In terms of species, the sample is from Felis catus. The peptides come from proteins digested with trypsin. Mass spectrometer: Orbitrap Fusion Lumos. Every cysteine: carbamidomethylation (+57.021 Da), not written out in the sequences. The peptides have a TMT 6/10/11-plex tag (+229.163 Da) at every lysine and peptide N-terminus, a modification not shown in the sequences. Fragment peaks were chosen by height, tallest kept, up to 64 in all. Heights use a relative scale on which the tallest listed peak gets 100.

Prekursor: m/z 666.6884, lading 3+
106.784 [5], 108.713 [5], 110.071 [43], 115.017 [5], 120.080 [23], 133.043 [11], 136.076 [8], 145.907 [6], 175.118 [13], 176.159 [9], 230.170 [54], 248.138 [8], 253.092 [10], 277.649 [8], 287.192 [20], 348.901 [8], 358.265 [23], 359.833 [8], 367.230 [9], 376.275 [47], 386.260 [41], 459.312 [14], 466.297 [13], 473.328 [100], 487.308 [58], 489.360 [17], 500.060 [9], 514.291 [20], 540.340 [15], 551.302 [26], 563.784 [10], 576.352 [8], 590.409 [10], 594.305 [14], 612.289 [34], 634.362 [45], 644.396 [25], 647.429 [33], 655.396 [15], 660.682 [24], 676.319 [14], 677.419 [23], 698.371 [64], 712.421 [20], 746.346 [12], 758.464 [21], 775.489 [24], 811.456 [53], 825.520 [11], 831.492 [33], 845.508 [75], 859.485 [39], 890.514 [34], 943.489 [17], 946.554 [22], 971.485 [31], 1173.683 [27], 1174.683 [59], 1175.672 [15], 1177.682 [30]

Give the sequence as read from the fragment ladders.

Given a precursor m/z of 666.6884 and a charge of 3+, the neutral mass equals 1997.043 Da.

Starting from water plus a proton (19.018), the y series reads from the C-terminus:
y1 376.275: +357.257 = K(+229.16)
y2 489.360: +113.085 = L/I
y3 590.409: +101.049 = T
y4 647.429: +57.020 = G
y5 775.489: +128.060 = Q
y6 890.514: +115.025 = D
Gap between the last y ion and the whole peptide (MH+): 1107.54 = an unread stretch

b series, N-terminal end first, starting from the mass of a proton (1.007):
b? 551.302: +550.295 = an unread stretch
b? 698.371: +147.069 = F
b? 811.456: +113.085 = L/I
b? 971.485: +160.029 = C(+57.02)

Between the cleavages of b 971.485 and y 890.514, by the precursor mass: 137.06 = H

Putting the steps together: [550.295 Da]FLCHDQGTLK. This is not a full sequence. Read L as L or I.

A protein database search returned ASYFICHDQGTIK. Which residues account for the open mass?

Gap 550.295 -> (tmt)-ASY (550.295)
Total: 1997.045 Da calculated, 1997.043 Da from the precursor.

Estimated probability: 99%
Fragment matches:
- 110.07: H immonium
- 120.08: F immonium
- 133.04: C(cam) immonium
- 136.08: Y immonium
- 230.17: tag ion
- 287.19: y3-NH3 2+
- 358.27: y1-H2O
- 376.28: y1
- 489.36: y2
- 514.29: y7 2+
- 551.30: b3
- 590.41: y3
- 594.31: y8 2+
- 612.29: b8 2+
- 647.43: y4
- 660.68: p-H2O 3+
- 676.32: b9 2+
- 698.37: b4
- 746.35: b11-H2O 2+
- 758.46: y5-NH3
- 775.49: y5
- 811.46: b5
- 890.51: y6
- 943.49: a6
- 971.49: b6